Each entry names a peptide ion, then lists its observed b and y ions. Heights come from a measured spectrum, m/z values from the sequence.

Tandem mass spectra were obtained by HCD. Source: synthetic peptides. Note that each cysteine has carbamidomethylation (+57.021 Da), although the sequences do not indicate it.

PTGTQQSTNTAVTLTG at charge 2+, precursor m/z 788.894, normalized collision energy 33
177.087 68 y2
485.235 47 b5
613.294 76 b6
700.326 37 b7
801.374 55 b8
915.417 50 b9
1016.464 46 b10
1087.501 100 b11

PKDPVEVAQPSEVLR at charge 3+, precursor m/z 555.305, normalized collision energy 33
175.119 10 y1
226.155 4 b2
288.203 4 y2
333.676 3 b6^2
341.182 6 b3
350.703 17 y6^2
383.211 5 b7^2
387.271 5 y3
418.729 2 b8^2
438.235 1 b4
516.314 6 y4
537.303 3 b5
603.346 16 y5
666.346 13 b6
700.399 100 y6
765.414 10 b7
828.457 11 y7
836.451 12 b8
899.495 9 y8
964.510 4 b9
998.563 2 y9
1127.605 1 y10

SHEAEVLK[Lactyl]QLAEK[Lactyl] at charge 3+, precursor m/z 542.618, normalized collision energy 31
110.071 25 y1^2
225.098 30 b2
277.614 1 b5^2
327.148 2 b6^2
330.682 3 y5^2
348.177 39 y2
354.141 35 b3
419.214 52 y3
425.178 26 b4
430.740 15 y6^2
483.748 3 b8^2
487.282 5 y7^2
532.298 54 y4
554.221 91 b5
601.337 4 y9^2
653.289 100 b6
660.356 33 y5
860.472 70 y6
966.489 9 b8
973.556 11 y7
1072.625 1 y8
1094.548 10 b9
1278.669 1 b11

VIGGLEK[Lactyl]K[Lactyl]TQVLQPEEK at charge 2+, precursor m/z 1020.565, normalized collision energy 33
147.113 7 y1
213.160 8 b2
276.155 13 y2
327.203 11 b4
405.198 5 y3
440.287 2 b5
502.251 100 y4
569.329 4 b6
630.309 10 y5
743.393 15 y6
769.445 4 b7
842.462 8 y7
969.562 4 b8
970.520 6 y8
1071.568 21 y9
1198.668 5 b10
1271.684 14 y10
1297.736 3 b11
1471.800 7 y11
1600.843 3 y12

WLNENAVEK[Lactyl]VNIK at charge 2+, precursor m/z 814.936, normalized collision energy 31
147.113 100 y1
260.197 5 y2
300.171 49 b2
374.240 52 y3
473.308 60 y4
543.256 8 b4
665.354 8 y11^2
673.424 45 y5
685.341 9 b11^2
728.336 3 b6
802.467 60 y6
901.535 55 y7
956.447 4 b8
972.572 58 y8
1086.615 63 y9
1215.658 39 y10
1255.632 9 b10
1329.701 35 y11
1369.675 7 b11
1442.785 12 y12

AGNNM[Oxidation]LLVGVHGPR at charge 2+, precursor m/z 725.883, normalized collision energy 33
129.066 2 b2
175.119 4 y1
243.109 5 b3
272.172 9 y2
329.193 30 y3
357.152 5 b4
417.751 2 y8^2
466.252 33 y4
474.293 1 y9^2
504.187 7 b5
547.811 2 y10^2
565.320 9 y5
604.832 3 y11^2
617.271 4 b6
622.342 100 y6
661.854 2 y12^2
690.364 2 y13^2
721.410 86 y7
730.355 3 b7
829.424 1 b8
834.494 83 y8
947.578 56 y9
985.514 1 b10
1094.614 8 y10
1122.572 2 b11
1179.594 1 b12
1208.657 3 y11

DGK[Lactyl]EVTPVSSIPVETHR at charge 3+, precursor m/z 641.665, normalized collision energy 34
173.056 1 b2
175.119 15 y1
207.116 2 y3^2
312.178 1 y2
369.698 13 y6^2
373.172 23 b3
413.226 5 y3
502.214 6 b4
542.268 8 y4
601.283 4 b5
611.333 7 y11^2
661.857 1 y12^2
702.330 11 b6
738.389 100 y6
799.383 3 b7
851.473 5 y7
898.452 2 b8
938.505 8 y8
1025.537 20 y9
1124.606 3 y10
1221.659 6 y11

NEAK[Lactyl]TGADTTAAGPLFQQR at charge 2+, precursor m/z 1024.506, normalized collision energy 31
175.119 35 y1
244.093 74 b2
303.178 13 y2
315.130 67 b3
431.236 31 y3
494.272 2 y9^2
515.246 57 b4
566.759 1 b11^2
578.305 36 y4
616.294 9 b5
673.315 9 b6
691.389 4 y5
744.352 7 b7
788.441 42 y6
845.463 100 y7
859.379 8 b8
902.963 5 y17^2
916.500 59 y8
937.450 22 b18^2
960.427 6 b9
987.537 58 y9
1061.475 4 b10
1088.585 38 y10
1132.512 1 b11
1189.632 43 y11
1203.549 4 b12
1260.570 1 b13
1304.659 46 y12
1375.696 8 y13
1432.718 40 y14
1470.707 5 b15
1533.766 68 y15
1617.776 3 b16
1733.882 6 y16
1804.919 4 y17

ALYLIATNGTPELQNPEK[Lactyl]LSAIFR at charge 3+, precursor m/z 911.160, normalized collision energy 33
175.119 21 y1
185.128 12 b2
322.187 12 y2
348.192 47 b3
435.271 8 y3
461.276 29 b4
506.309 9 y4
566.822 27 y9^2
574.360 9 b5
593.341 32 y5
623.843 2 y10^2
645.397 5 b6
706.425 25 y6
744.414 1 y12^2
746.445 2 b7
857.462 7 y14^2
906.541 23 y7
917.509 3 b9
1018.557 5 b10
1035.583 13 y8
1115.609 3 b11
1132.636 100 y9
1205.647 6 b22^2
1244.652 4 b12
1246.679 40 y10
1374.738 14 y11
1487.822 8 y12
1599.838 2 b15
1616.864 1 y13
1696.891 3 b16
1713.917 11 y14

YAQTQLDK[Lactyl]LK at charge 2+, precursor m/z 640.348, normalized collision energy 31
147.113 86 y1
235.108 58 b2
260.197 14 y2
363.166 25 b3
459.269 3 y7^2
460.313 23 y3
464.214 13 b4
523.298 7 y8^2
558.817 1 y9^2
575.340 60 y4
592.273 17 b5
688.424 56 y5
705.357 1 b6
816.483 24 y6
820.384 2 b7
917.530 100 y7
1045.589 20 y8
1116.626 9 y9